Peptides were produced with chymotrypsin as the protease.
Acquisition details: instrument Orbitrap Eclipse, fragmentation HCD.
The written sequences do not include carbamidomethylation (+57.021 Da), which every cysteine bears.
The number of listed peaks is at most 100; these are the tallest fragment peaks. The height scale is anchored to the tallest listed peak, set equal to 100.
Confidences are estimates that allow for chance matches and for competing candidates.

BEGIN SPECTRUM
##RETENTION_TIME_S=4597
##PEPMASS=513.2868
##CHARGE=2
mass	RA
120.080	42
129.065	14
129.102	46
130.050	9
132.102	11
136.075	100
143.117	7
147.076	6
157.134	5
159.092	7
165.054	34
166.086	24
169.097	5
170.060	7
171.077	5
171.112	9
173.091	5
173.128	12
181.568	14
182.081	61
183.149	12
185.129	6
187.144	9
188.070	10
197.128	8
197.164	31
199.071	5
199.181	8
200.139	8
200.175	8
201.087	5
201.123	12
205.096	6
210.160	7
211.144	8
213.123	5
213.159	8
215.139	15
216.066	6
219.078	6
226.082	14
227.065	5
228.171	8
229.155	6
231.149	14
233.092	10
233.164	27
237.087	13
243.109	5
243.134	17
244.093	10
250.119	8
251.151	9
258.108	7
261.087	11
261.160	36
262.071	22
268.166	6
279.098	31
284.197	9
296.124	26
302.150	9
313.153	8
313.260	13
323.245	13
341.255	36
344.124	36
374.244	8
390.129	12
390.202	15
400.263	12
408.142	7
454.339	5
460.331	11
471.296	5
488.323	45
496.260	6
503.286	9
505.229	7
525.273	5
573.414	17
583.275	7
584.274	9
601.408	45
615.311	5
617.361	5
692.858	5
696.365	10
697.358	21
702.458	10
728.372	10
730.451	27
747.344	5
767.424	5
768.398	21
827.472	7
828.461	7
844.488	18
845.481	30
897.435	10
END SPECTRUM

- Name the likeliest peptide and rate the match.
  KVIFLENY [confident, 99%]

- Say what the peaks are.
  {"182.081": "y1", "296.124": "y2", "228.171": "b2", "341.255": "b3", "488.323": "b4", "601.408": "b5", "730.451": "b6", "844.488": "b7", "279.098": "y2-NH3", "408.142": "y3-NH3", "210.160": "b2-H2O", "211.144": "b2-NH3", "323.245": "b3-H2O", "471.296": "b4-NH3", "827.472": "b7-NH3", "200.175": "a2", "313.260": "a3", "460.331": "a4", "573.414": "a5", "702.458": "a6", "374.244": "int. IFL", "390.202": "int. FLE", "503.286": "int. IFLE", "120.080": "imm(F)", "136.075": "imm(Y)"}

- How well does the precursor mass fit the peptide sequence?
  The m/z should be 513.2869 in theory, so the error is -0.3 ppm.

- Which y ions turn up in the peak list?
  y1 and y2.